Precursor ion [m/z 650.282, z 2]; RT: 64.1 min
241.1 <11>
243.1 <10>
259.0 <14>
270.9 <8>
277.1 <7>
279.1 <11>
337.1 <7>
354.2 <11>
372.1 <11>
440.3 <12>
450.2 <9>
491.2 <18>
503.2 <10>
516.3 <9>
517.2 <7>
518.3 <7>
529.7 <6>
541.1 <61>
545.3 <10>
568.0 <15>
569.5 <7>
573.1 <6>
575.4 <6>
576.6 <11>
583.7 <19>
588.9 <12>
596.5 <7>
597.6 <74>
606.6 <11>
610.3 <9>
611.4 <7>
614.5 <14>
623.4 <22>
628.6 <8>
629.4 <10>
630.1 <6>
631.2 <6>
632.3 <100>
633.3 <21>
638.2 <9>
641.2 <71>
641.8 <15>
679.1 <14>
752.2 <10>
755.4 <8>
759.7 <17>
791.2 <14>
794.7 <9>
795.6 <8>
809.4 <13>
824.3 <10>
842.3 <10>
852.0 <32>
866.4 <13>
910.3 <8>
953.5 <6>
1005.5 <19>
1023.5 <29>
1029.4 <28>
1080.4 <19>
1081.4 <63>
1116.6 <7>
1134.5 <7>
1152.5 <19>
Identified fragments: 259.0: y(2)-H2O; 277.1: y(2); 372.1: y(3)-H2O; 440.3: b(4)-H2O; 491.2: y(4); 545.3: b(5); 629.4: b(6)-NH3; 641.2: precursor-H2O++; 755.4: y(6); 791.2: b(7)-H2O; 809.4: b(7); 824.3: y(7)-H2O; 842.3: y(7); 910.3: b(8); 953.5: y(8)-H2O; 1005.5: b(9)-H2O; 1023.5: b(9); 1134.5: b(10)-H2O; 1152.5: b(10)
Call: EAQESTYTLEE (prob. 99%)
Theoretical neutral mass: 1298.5514 Da | Share of listed intensity explained: 28% | Cleavages seen: 6 of 10 | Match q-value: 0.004 | Peptide ends: one end was not made by the enzyme

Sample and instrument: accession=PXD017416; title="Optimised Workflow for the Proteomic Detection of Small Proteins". Proteolysis was carried out with trypsin. Fragmentation method: CID. Fragment m/z values are accurate only to about 0.5.